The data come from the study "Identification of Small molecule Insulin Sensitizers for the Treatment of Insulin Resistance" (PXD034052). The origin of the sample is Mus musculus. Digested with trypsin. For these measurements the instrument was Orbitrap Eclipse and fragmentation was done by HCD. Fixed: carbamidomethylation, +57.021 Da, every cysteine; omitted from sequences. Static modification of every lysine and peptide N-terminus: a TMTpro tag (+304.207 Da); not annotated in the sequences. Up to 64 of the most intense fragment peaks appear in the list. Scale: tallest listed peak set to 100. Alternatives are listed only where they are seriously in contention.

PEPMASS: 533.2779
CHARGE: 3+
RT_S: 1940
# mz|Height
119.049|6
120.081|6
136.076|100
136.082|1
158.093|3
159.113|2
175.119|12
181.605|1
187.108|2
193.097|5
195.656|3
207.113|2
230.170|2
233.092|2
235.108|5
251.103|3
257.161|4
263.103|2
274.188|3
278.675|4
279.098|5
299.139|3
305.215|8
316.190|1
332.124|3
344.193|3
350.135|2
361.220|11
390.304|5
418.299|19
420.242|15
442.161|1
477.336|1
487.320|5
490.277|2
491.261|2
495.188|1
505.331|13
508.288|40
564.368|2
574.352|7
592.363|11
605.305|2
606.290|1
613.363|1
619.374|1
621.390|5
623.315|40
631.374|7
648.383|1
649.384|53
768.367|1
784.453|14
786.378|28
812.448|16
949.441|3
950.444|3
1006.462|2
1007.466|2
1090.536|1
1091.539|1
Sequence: LSSGYYDFSVR
Reliability: 99%
PTMs: only the fixed ones; Calculated mass: 1596.8109 Da; Matched intensity: 91%; Cleavages seen: 10 of 10; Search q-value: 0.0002; Protein match: Dolichyl-diphosphooligosaccharide--protein glycosyltransferase subunit 2 (Rpn2, Q9DBG6); Residues: 341-351; Species: Mus musculus; Measured neutral mass: 1596.812 Da; Order taken from the database: none
Fragment assignments: imm. F (120.081); imm. Y (136.076); y_1-NH3 (158.093); internal SV-CO (159.113); y_1 (175.119); internal SV (187.108); internal FS-CO (207.113); internal FS (235.108); internal YD-CO (251.103); y_2-NH3 (257.161); internal DF (263.103); y_2 (274.188); internal YD (279.098); cleaved tag (305.215); internal DFS-H2O (332.124); y_3-NH3 (344.193); internal DFS (350.135); y_3 (361.220); a_1 (390.304); b_1 (418.299); internal YYD (442.161); a_2 (477.336); b_2-H2O (487.320); y_4-H2O (490.277); y_4-NH3 (491.261); b_2 (505.331); y_4 (508.288); a_3 (564.368); b_3-H2O (574.352); b_3 (592.363); y_5-H2O (605.305); y_5-NH3 (606.290); a_4 (621.390); y_5 (623.315); b_4-H2O (631.374); b_4 (649.384); y_6-H2O (768.367); a_5 (784.453); y_6 (786.378); b_5 (812.448); y_7 (949.441); y_7 isotope (950.444); y_8 (1006.462); y_8 isotope (1007.466); b_7 (1090.536); b_7 isotope (1091.539)